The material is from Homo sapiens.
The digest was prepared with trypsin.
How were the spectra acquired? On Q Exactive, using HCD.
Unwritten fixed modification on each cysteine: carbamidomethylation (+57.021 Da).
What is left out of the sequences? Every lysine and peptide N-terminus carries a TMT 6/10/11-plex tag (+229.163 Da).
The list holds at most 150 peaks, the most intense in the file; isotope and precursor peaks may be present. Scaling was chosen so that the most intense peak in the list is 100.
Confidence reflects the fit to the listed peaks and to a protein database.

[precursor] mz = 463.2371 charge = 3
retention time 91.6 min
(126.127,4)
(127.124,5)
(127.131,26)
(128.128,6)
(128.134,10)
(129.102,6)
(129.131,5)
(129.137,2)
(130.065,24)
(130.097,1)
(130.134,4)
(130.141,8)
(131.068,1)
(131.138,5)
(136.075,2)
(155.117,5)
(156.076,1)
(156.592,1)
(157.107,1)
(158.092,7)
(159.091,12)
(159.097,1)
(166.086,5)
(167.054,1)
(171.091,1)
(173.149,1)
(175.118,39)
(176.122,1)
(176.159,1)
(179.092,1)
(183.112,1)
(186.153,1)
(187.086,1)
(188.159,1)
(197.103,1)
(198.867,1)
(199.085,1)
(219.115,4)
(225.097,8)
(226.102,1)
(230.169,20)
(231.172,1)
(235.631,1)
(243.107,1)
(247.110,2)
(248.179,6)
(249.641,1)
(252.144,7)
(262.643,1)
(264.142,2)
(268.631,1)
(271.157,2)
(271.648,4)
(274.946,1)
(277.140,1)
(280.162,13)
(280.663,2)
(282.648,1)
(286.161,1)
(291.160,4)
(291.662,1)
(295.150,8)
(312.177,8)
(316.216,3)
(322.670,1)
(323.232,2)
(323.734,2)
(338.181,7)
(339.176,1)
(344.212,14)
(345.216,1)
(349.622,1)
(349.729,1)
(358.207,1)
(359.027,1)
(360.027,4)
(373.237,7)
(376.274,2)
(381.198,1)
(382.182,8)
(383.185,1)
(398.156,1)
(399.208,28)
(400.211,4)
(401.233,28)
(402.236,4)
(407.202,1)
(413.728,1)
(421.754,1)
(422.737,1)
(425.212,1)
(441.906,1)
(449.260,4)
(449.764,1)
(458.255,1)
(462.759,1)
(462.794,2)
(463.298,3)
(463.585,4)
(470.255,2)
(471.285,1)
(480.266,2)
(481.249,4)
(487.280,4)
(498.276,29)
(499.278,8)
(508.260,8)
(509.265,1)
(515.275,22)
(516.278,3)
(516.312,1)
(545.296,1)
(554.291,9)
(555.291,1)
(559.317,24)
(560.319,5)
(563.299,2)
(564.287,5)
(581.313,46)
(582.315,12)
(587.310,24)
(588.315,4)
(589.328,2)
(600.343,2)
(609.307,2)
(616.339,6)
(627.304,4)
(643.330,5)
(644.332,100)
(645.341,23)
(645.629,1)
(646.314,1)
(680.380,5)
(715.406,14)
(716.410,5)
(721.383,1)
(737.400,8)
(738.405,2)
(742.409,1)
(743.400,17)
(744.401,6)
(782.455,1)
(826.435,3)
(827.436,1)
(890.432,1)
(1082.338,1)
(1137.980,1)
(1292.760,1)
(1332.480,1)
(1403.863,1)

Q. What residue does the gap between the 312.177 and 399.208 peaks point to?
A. The peaks are 87.031 apart, matching serine (S) with residue mass 87.032.

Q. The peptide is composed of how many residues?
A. 10 residues.

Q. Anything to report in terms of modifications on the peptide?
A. Yes, the peptide is modified: oxidation on M6.

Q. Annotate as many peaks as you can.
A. 175.118 is y(1), 312.177 is y(2), 156.592 is y(2)^2, 399.208 is y(3), 498.276 is y(4), 249.641 is y(4)^2, 344.212 is b(1), 401.233 is b(2), 587.310 is b(3), 644.332 is b(4), 743.400 is b(5), 890.432 is b(6), 157.107 is y(1)-18, 158.092 is y(1)-17, 295.150 is y(2)-17, 381.198 is y(3)-18, 382.182 is y(3)-17, 480.266 is y(4)-18, 481.249 is y(4)-17, 581.313 is y(5)-64, 680.380 is y(6)-64, 737.400 is y(7)-64, 627.304 is b(4)-17, 826.435 is b(6)-64, 316.216 is a(1), 373.237 is a(2), 559.317 is a(3), 616.339 is a(4), 715.406 is a(5), 441.906 is precursor-64^3, 197.103 is int SH-28, 219.115 is int VM[Oxidation]-28, 225.097 is int SH, 247.110 is int VM[Oxidation], 159.091 is Imm-W, 230.169 is whole tag, 126.127 is reporter ion, 127.124 is reporter ion, 127.131 is reporter ion, 128.128 is reporter ion, 128.134 is reporter ion, 129.131 is reporter ion, 129.137 is reporter ion, 130.134 is reporter ion, 130.141 is reporter ion, 131.138 is reporter ion, 159.097 is y(1)-17 13C, 176.122 is y(1) 13C, 226.102 is int SH 13C, 231.172 is whole tag 13C, 345.216 is b(1) 13C, 383.185 is y(3)-17 13C, 400.211 is y(3) 13C, 402.236 is b(2) 13C, 499.278 is y(4) 13C, 560.319 is a(3) 13C, 582.315 is y(5)-64 13C, 588.315 is b(3) 13C, 645.341 is b(4) 13C, 716.410 is a(5) 13C, 738.405 is y(7)-64 13C, 744.401 is b(5) 13C, 827.436 is b(6)-64 13C

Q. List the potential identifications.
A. NGWGVM[Oxidation]VSHR
Probability correct: 90%

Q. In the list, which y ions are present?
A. y1, y2, y3 and y4.

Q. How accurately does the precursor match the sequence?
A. Calculation gives m/z 463.2416, hence an error of -9.7 ppm.

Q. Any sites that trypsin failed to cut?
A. No.